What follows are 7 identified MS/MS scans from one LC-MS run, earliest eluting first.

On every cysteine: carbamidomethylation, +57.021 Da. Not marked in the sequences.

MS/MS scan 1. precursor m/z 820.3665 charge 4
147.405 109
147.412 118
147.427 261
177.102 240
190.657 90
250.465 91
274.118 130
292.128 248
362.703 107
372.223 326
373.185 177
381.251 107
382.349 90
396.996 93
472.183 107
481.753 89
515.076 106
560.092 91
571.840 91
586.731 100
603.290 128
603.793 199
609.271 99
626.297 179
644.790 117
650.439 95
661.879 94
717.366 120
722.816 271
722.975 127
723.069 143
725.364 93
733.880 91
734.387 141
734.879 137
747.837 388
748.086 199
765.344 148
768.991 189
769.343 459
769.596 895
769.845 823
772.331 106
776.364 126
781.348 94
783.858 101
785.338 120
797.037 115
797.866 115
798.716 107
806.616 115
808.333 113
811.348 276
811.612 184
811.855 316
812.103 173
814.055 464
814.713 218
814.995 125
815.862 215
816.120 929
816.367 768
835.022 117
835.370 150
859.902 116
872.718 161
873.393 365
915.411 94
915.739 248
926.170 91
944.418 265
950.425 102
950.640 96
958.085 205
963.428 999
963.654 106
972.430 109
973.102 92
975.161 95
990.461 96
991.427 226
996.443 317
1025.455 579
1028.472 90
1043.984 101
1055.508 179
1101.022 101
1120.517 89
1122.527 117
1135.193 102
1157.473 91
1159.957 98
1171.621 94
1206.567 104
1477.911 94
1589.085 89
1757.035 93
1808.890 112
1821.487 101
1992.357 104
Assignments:
722.98,y17+++
835.02,y20+++
872.72,y21+++
915.41,y22+++
944.42,y23+++
963.43,y24+++
996.44,y25+++
1025.46,y26+++
769.34,y26++++
292.13,b3
972.43,b25+++
274.12,b3-H2O
373.19,b4-H2O
177.10,a2
815.86,precursor-H2O++++
816.12,precursor-NH3++++
769.60,y26++++ isotope
769.85,y26++++ 2nd isotope
816.37,precursor-NH3++++ isotope
915.74,y22+++ isotope
Match: GFSVGSQLQAHQRCHTGEKPYQCEECGK
Assignment confidence: 0.90
Mods: only the fixed ones; Molecular formula: C135H208N44O46S3; Precursor mass error: -2.5 ppm; Backbone bonds with an ion: 9 of 27; Observed mass: 3277.437 Da

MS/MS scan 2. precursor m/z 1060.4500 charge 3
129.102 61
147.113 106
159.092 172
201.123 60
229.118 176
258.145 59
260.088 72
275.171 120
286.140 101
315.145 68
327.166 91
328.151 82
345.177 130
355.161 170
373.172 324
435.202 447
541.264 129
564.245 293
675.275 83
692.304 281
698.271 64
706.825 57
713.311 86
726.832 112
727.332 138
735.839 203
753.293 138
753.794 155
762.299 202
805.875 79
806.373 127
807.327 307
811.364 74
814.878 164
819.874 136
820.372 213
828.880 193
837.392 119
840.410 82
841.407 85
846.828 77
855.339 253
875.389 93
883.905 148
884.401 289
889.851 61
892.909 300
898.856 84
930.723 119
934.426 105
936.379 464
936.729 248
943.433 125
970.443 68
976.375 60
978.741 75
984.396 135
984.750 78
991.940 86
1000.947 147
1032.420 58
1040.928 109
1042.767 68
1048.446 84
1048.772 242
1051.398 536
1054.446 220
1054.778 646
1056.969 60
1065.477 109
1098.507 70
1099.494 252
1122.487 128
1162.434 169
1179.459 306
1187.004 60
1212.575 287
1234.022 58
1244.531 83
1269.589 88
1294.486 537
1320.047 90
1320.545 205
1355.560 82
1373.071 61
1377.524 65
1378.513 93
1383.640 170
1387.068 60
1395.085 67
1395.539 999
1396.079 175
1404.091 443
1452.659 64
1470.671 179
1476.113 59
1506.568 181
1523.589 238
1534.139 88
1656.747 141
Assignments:
147.11,y1
275.17,y2
435.20,y3
564.25,y4
692.30,y5
807.33,y6
936.38,y7
1051.40,y8
1179.46,y9
1294.49,y10
1395.54,y11
698.27,y11++
1523.59,y12
762.30,y12++
855.34,y13++
898.86,y14++
984.40,y16++
1040.93,y17++
1234.02,y20++
1320.05,y22++
1355.56,y23++
1404.09,y24++
1476.11,y26++
229.12,b2
286.14,b3
373.17,b4
541.26,b6
713.31,b8
841.41,b9
970.44,b10
1099.49,b11
1212.58,b12
1269.59,b13
1383.64,b14
1470.67,b15
735.84,b15++
1656.75,b16
828.88,b16++
892.91,b17++
943.43,b18++
1000.95,b19++
1122.49,b21++
1187.00,b22++
1244.53,b23++
1373.07,b25++
129.10,y1-H2O
675.28,y5-NH3
1162.43,y9-NH3
1377.52,y11-H2O
1378.51,y11-NH3
1506.57,y12-NH3
753.29,y12-H2O++
753.79,y12-NH3++
846.83,y13-NH3++
889.85,y14-H2O++
1032.42,y17-NH3++
1395.09,y24-H2O++
355.16,b4-H2O
1452.66,b15-H2O
726.83,b15-H2O++
727.33,b15-NH3++
819.87,b16-H2O++
820.37,b16-NH3++
883.91,b17-H2O++
884.40,b17-NH3++
934.43,b18-H2O++
991.94,b19-H2O++
201.12,a2
258.15,a3
345.18,a4
1054.45,precursor-H2O+++
1054.78,precursor-NH3+++
260.09,internal DGS
315.15,internal WQ
159.09,W immonium
1320.55,y22++ isotope
Match: LDGSPAGDKEELGNSWQTDQDEDQECQK
Assignment confidence: 0.99
Mods: only the fixed ones; Molecular formula: C128H195N37O56S; Precursor mass error: +0.4 ppm; Backbone bonds with an ion: 25 of 27; Observed mass: 3178.328 Da

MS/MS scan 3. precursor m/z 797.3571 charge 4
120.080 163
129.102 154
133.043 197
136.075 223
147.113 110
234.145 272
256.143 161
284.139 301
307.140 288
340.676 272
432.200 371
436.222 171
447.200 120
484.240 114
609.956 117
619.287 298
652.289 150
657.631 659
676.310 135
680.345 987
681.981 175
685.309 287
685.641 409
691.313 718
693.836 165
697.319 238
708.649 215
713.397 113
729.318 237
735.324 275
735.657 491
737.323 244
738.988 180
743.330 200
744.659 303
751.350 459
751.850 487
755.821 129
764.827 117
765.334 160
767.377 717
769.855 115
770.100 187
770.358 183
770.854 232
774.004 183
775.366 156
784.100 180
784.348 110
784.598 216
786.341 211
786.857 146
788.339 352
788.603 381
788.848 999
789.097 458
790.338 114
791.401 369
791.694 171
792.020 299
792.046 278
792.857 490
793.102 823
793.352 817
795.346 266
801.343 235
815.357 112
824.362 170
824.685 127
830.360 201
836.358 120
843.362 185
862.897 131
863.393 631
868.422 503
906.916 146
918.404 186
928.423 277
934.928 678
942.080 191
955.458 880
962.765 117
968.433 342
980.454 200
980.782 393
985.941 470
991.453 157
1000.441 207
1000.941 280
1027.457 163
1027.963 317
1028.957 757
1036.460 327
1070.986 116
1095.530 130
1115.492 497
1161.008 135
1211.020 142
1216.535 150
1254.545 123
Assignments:
147.11,y1
234.15,y2
436.22,y4
680.35,y6
340.68,y6++
767.38,y7
868.42,y8
955.46,y9
1115.49,y10
1216.54,y11
843.36,y15++
968.43,y26+++
284.14,b2
484.24,b8++
1095.53,b9
693.84,b12++
751.35,b13++
928.42,b16++
619.29,b16+++
985.94,b17++
657.63,b17+++
1036.46,b18++
691.31,b18+++
744.66,b19+++
836.36,b22+++
129.10,y1-H2O
737.32,b6-NH3
1027.46,b18-H2O++
1027.96,b18-NH3++
256.14,a2
792.86,precursor-H2O++++
793.10,precursor-NH3++++
120.08,F immonium
133.04,C(cam) immonium
751.85,b13++ isotope
793.35,precursor-NH3++++ isotope
Match: PWNQVEGRQPGHDPEQDTCSTSPFAMSK
Assignment confidence: 0.99
Mods: only the fixed ones; Molecular formula: C134H200N40O47S2; Precursor mass error: +1.9 ppm; Backbone bonds with an ion: 15 of 27; Observed mass: 3185.399 Da

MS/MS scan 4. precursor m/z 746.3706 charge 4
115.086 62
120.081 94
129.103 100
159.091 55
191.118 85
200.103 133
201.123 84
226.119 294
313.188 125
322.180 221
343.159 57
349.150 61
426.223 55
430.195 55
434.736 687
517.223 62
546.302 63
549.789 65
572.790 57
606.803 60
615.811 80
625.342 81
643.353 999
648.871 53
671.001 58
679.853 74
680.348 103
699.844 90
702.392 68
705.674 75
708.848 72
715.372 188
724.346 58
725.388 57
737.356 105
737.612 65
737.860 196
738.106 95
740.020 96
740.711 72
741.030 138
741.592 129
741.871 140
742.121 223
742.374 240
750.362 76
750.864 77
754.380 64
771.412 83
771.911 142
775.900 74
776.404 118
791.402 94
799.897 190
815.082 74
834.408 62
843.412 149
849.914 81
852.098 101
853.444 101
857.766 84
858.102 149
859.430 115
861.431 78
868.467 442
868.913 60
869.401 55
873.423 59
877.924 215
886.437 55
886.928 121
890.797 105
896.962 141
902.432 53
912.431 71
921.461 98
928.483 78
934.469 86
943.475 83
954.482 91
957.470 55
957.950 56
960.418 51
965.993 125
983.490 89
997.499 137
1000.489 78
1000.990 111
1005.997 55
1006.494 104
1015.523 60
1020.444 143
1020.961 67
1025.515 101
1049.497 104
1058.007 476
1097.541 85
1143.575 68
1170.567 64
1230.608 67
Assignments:
546.30,y5
643.35,y6
322.18,y6++
771.41,y7
868.47,y8
434.74,y8++
983.49,y9
1097.54,y10
742.37,y14++
201.12,b2
912.43,b8
1025.52,b9
750.36,b14++
799.90,b15++
843.41,b16++
886.93,b17++
943.48,b18++
1000.49,b19++
1058.01,b20++
705.67,b20+++
1170.57,b22++
625.34,y6-H2O
754.38,y7-NH3
426.22,y8-NH3++
834.41,b16-H2O++
877.92,b17-H2O++
934.47,b18-H2O++
1049.50,b20-NH3++
741.87,precursor-H2O++++
742.12,precursor-NH3++++
226.12,internal PQ
343.16,internal LND
430.20,internal SLND
750.86,b14++ isotope
1000.99,b19++ isotope
Match: ISHQDMSLLGKSSDVSSLNDPQPSGNLR
Assignment confidence: 0.90
Mods: none; Molecular formula: C123H204N38O46S; Precursor mass error: +0.7 ppm; Backbone bonds with an ion: 13 of 27; Observed mass: 2981.453 Da

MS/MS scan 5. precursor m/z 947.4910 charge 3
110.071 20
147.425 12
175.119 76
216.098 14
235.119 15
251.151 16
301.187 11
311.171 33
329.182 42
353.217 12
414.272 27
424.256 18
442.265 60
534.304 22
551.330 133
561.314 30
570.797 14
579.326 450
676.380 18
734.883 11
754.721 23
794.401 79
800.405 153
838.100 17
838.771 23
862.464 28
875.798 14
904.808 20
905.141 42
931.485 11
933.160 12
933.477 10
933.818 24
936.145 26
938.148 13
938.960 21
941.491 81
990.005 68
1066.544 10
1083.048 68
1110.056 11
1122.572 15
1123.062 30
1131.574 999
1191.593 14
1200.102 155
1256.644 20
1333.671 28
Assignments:
175.12,y1
570.80,y11++
734.88,y15++
990.01,y20++
1083.05,y21++
1131.57,y22++
1200.10,y23++
1256.64,y24++
875.80,y25+++
904.81,y26+++
216.10,b3
329.18,b4
442.27,b5
579.33,b6
676.38,b7
862.46,b8
794.40,b16++
1333.67,b27++
1066.54,y10-NH3
1122.57,y11-H2O
1123.06,y22-NH3++
1191.59,y23-NH3++
311.17,b4-H2O
424.26,b5-H2O
561.31,b6-H2O
931.49,b9-H2O
301.19,a4
414.27,a5
551.33,a6
941.49,precursor-H2O+++
235.12,internal HP
251.15,internal LH
110.07,H immonium
905.14,y26+++ isotope
Match: GASLLHPWSPPTQASGLGPQAVGGRQDR
Assignment confidence: 0.90
Mods: none; Molecular formula: C123H194N40O38; Precursor mass error: +1.2 ppm; Backbone bonds with an ion: 11 of 27; Observed mass: 2839.451 Da

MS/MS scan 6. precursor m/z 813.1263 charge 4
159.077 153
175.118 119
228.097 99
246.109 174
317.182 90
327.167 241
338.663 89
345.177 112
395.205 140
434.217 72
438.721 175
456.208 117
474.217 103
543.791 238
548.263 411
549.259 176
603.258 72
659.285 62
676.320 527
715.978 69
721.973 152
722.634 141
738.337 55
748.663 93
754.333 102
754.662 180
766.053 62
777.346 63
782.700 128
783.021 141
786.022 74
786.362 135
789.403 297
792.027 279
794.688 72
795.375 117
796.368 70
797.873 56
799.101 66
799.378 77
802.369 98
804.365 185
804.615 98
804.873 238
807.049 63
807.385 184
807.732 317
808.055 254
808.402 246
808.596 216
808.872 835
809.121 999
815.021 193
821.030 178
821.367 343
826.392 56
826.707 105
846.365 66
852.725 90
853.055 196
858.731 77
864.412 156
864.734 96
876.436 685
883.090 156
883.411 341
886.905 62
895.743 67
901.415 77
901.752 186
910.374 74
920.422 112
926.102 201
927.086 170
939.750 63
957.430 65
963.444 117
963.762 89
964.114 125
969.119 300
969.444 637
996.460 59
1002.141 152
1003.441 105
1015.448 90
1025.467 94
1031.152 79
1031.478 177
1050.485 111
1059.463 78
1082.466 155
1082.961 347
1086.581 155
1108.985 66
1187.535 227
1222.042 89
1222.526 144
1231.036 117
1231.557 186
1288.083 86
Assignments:
175.12,y1
434.22,y3
548.26,y4
676.32,y5
338.66,y5++
789.40,y6
395.21,y6++
876.44,y7
438.72,y7++
1086.58,y9
543.79,y9++
826.39,y20+++
883.09,y22+++
926.10,y23+++
969.12,y24+++
1002.14,y25+++
1031.15,y26+++
159.08,b2
246.11,b3
345.18,b4
474.22,b5
603.26,b6
1082.47,b19++
721.97,b19+++
754.33,b20+++
1187.54,b21++
792.03,b21+++
1231.04,b22++
821.03,b22+++
858.73,b23+++
901.42,b24+++
659.29,y5-NH3
228.10,b3-H2O
327.17,b4-H2O
456.21,b5-H2O
1222.04,b22-H2O++
1222.53,b22-NH3++
317.18,a4
808.87,precursor-NH3++++
754.66,b20+++ isotope
809.12,precursor-NH3++++ isotope
821.37,b22+++ isotope
901.75,b24+++ isotope
1031.48,y26+++ isotope
1082.96,b19++ isotope
Match: TGSVEEGLECNEHEKTFTDPLSLQNCVR
Assignment confidence: 0.99
Mods: only the fixed ones; Molecular formula: C134H213N39O51S2; Precursor mass error: +1.4 ppm; Backbone bonds with an ion: 14 of 27; Observed mass: 3248.476 Da

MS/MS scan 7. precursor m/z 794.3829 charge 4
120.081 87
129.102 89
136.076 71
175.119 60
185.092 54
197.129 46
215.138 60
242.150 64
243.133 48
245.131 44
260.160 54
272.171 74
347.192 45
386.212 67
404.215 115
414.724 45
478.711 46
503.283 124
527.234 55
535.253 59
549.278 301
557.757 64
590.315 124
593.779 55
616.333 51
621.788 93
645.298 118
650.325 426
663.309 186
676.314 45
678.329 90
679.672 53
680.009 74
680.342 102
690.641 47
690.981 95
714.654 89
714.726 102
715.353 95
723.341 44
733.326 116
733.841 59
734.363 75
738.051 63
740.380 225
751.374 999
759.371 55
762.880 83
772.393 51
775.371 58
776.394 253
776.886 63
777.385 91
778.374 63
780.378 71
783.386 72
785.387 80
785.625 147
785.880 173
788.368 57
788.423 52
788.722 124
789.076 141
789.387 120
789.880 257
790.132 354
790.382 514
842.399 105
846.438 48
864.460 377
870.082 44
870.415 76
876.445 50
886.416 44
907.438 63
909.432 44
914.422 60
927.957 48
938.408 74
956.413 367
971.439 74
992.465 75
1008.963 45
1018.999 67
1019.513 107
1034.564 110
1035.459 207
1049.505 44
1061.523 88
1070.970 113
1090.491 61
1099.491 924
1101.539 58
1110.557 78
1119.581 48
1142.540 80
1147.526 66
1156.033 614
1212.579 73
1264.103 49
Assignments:
175.12,y1
272.17,y2
386.21,y3
549.28,y4
650.33,y5
751.37,y6
864.46,y7
1034.56,y9
1061.52,y19++
740.38,y20+++
783.39,y21+++
956.41,b8
478.71,b8++
527.23,b9++
1035.46,b18++
690.64,b18+++
1070.97,b19++
1099.49,b20++
733.33,b20+++
1156.03,b21++
1212.58,b22++
842.40,b23+++
846.44,y7-H2O
1101.54,y20-NH3++
938.41,b8-H2O
1090.49,b20-H2O++
1147.53,b21-NH3++
789.88,precursor-H2O++++
790.13,precursor-NH3++++
197.13,internal LT-H2O
215.14,internal LT
242.15,internal AGL
120.08,F immonium
136.08,Y immonium
690.98,b18+++ isotope
790.38,precursor-NH3++++ isotope
Match: LLHSECSEPPGNMRAFNEAGLLTTYNPR
Assignment confidence: 0.90
Mods: only the fixed ones; Molecular formula: C136H212N40O44S2; Precursor mass error: +0.1 ppm; Backbone bonds with an ion: 13 of 27; Observed mass: 3173.502 Da

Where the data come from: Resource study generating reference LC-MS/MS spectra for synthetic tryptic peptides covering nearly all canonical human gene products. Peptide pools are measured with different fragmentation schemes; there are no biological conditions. Conditions of this sample: run type: standard. Fragmentation method: HCD. Source: synthetic peptides.